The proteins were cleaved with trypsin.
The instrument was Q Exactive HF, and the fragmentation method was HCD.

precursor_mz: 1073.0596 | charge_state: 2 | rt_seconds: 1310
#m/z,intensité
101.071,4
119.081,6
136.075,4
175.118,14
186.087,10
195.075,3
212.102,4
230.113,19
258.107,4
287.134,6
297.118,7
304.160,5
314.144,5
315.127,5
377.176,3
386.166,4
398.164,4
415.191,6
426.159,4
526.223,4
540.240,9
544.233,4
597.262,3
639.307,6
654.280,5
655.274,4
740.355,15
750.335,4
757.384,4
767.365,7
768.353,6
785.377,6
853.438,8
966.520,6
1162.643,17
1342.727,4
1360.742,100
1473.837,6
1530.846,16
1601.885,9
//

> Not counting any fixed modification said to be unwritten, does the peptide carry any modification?
No.

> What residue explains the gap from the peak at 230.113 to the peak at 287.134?
A difference of 57.021 is observed; it matches glycine (G), residue mass 57.021.

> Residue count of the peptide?
Residue count: 20.

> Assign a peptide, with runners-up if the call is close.
* TQGQEAGLPTPVIITVYSDR (0.99)

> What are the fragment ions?
101.071 is imm. Q, 136.075 is imm. Y, 175.118 is y(1), 186.087 is internal QG, 212.102 is b(2)-18, 230.113 is b(2), 258.107 is internal QE, 287.134 is b(3), 297.118 is internal GQE-18, 314.144 is internal QGQ, 315.127 is internal GQE, 377.176 is y(3), 386.166 is internal GQEA, 398.164 is b(4)-17, 415.191 is b(4), 526.223 is b(5)-18, 540.240 is y(4), 544.233 is b(5), 597.262 is b(6)-18, 639.307 is y(5), 654.280 is b(7)-18, 740.355 is y(6), 757.384 is a(8), 767.365 is b(8)-18, 768.353 is b(8)-17, 785.377 is b(8), 853.438 is y(7), 966.520 is y(8), 1162.643 is y(10), 1342.727 is y(12)-18, 1360.742 is y(12), 1473.837 is y(13), 1530.846 is y(14), 1601.885 is y(15)

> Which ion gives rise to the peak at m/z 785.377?
m/z 785.377 is assigned as b(8), that is, the first 8 residues (TQGQEAGL), charge 1+.

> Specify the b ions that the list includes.
b2, b3, b4, b5 and b8.

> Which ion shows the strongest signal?
It is y(12) at m/z 1360.742: the last 12 residues (PTPVIITVYSDR), charge 1+.